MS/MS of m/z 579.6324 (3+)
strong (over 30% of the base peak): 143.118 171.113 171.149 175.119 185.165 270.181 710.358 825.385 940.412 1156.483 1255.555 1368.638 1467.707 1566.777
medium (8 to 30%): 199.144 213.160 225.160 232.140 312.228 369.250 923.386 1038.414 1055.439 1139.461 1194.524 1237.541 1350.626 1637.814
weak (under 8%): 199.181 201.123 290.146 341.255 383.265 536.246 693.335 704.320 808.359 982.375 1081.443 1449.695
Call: VAVVIVTDDDTYRDR
Match confidence: secure, 99%
Mods: none | Formula: C74H121N21O27 | Share of listed intensity explained: 94% | Cleavages seen: 12 of 14 | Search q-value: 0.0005 | Neutral mass: 1735.875 Da
Peak annotations: 143.12: a2; 171.11: b2; 171.15: internal-VV-CO; 175.12: y1; 185.17: internal-VI-CO; 199.14: internal-VV; 201.12: internal-VT; 213.16: internal-VI; 270.18: b3; 290.15: y2; 312.23: internal-VVI; 341.26: a4; 369.25: b4; 383.27: internal-AVVI; 536.25: internal-DTYR; 693.34: y5-NH3; 710.36: y5; 808.36: y6-NH3; 825.39: y6; 923.39: y7-NH3; 940.41: y7; 1038.41: y8-NH3; 1055.44: y8; 1139.46: y9-NH3; 1156.48: y9; 1237.54: y10-H2O; 1255.56: y10; 1350.63: y11-H2O; 1368.64: y11; 1449.70: y12-H2O; 1467.71: y12; 1566.78: y13; 1637.81: y14

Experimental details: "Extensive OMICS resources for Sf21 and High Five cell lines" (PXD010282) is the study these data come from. Organisms in this study: Spodoptera frugiperda and Trichoplusia ni. Recorded for this sample: strain: Sf21; material: cells; extract: tryptic peptides, high pH reversed-phase prefractionated; method: MaxQuant Andromeda peak list, HCD FTMS. Proteins were proteolysed with trypsin. Where isotope peaks gave a fragment's charge, it was converted to its singly charged m/z.